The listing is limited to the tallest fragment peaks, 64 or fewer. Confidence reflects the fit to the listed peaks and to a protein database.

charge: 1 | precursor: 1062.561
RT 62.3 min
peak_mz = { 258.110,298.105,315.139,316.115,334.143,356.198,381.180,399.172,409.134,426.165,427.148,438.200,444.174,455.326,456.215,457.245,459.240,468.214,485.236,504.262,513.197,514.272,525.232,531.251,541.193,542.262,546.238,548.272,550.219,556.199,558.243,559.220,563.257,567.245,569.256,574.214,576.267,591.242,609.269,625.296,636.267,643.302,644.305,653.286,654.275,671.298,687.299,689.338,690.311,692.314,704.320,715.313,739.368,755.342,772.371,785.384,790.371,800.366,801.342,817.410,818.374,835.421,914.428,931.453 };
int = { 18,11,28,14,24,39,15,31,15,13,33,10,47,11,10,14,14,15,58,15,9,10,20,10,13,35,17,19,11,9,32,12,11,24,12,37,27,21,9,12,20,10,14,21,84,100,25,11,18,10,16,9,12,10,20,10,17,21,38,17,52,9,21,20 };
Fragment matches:
835.421: y7
356.198: b3
485.236: b4
542.262: b5
671.298: b6
818.374: b7
931.453: b8
689.338: y6-H2O
817.410: y7-H2O
468.214: b4-NH3
525.232: b5-NH3
653.286: b6-H2O
654.275: b6-NH3
800.366: b7-H2O
801.342: b7-NH3
914.428: b8-NH3
457.245: a4
643.302: a6
790.371: a7
258.110: internal-QE
298.105: internal-EGE-H2O
316.115: internal-EGE
334.143: internal-GEF
444.174: internal-QEGE
Best hit: NLQEGEFLL (prob. 99%)
Mods: none
Chemical formula: C48H75N11O16
Theoretical neutral mass: 1061.5393 Da
Intensity explained: 52%
Bond coverage: 7 of 8
Neutral mass: 1061.554 Da
Order not fixed by the main ion series: N1-L2

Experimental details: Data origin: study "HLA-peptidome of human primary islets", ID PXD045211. The biological source of the sample is Homo sapiens. The study asks how interferon-alpha changes the HLA class I peptide repertoire presented by pancreatic beta cells, relevant to type 1 diabetes. This dataset holds the validation arm: HLA-I-bound peptides eluted from untreated primary human islet preparations from two non-diabetic donors, each injected twice. Recorded for this sample: material: pancreatic islets; clinical group: non-diabetic donor; treatment: none (untreated); extract: HLA class I-bound peptides (W6/32 immunoprecipitation). Protease treatment was omitted before the peptides were measured. What were the spectra measured on? timsTOF SCP.